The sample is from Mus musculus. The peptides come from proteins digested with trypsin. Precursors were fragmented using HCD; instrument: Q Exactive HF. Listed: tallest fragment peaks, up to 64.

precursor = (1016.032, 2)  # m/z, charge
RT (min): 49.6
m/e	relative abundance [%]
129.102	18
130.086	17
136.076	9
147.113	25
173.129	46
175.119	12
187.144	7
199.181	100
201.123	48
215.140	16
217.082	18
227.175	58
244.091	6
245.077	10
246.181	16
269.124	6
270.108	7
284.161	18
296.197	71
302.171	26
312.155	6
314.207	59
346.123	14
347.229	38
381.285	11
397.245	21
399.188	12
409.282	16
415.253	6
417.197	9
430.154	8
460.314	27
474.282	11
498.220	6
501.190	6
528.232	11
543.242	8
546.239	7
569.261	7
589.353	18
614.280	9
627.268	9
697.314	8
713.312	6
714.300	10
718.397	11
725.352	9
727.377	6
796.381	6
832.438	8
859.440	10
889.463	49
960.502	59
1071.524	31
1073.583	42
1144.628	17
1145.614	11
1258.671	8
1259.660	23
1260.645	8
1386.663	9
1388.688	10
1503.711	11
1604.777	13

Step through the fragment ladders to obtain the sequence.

The precursor, m/z 1016.032 with charge state 2+, has neutral mass 2030.049 Da.

y fragments, read from the C-terminus, starting with one water and one proton (19.018):
y1 147.113: +128.095 = K
y2 246.181: +99.068 = V
y3 347.229: +101.048 = T
y4 460.314: +113.085 = L/I
y5 589.353: +129.039 = E
y6 718.397: +129.044 = E
y7 832.438: +114.041 = N
y8 889.463: +57.025 = G
y9 960.502: +71.039 = A
y10 1073.583: +113.081 = L/I
y11 1144.628: +71.045 = A
y12 1259.660: +115.032 = perhaps D
y13 1388.688: +129.028 = E
y14 1503.711: +115.023 = D
y15 1604.777: +101.066 = T
Interval from the last y ion to the full peptide (MH+): 426.28 = residues not identified by this step

b ions: N-terminus first, starting mass one proton (1.007):
b2 227.175: +226.168 = perhaps L/I + L/I
b3 314.207: +87.032 = S

From b 314.207, y 1604.777 and the neutral mass: 113.08 = L/I

What the steps support is [226.168]SLTDE[115.032]ALAGNEELTVK; they leave the rest open. Any L could be I.

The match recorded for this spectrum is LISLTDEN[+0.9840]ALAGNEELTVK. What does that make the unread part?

226.168: LI, 226.168 by calculation
115.032: N[+0.9840], 115.027 by calculation
Calculated mass 2030.042 Da; observed 2030.049 Da.

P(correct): 0.98
Fragment matches: 129.102 [y1-H2O], 130.086 [y1-NH3], 147.113 [y1], 173.129 [int IS-CO], 187.144 [int LT-CO], 199.181 [a2], 201.123 [int IS], 215.140 [int LT], 217.082 [int TD], 227.175 [b2], 244.091 [int NE], 245.077 [int DE], 246.181 [y2], 284.161 [int SLT-H2O], 296.197 [b3-H2O], 302.171 [int SLT], 314.207 [b3], 346.123 [int TDE], 347.229 [y3], 409.282 [b4-H2O], 415.253 [int ISLT], 417.197 [int SLTD], 430.154 [int GNEE], 460.314 [y4], 589.353 [y5], 718.397 [y6], 832.438 [y7], 859.440 [y16++], 889.463 [y8], 960.502 [y9], 1073.583 [y10], 1144.628 [y11], 1259.660 [y12], 1388.688 [y13], 1503.711 [y14], 1604.777 [y15]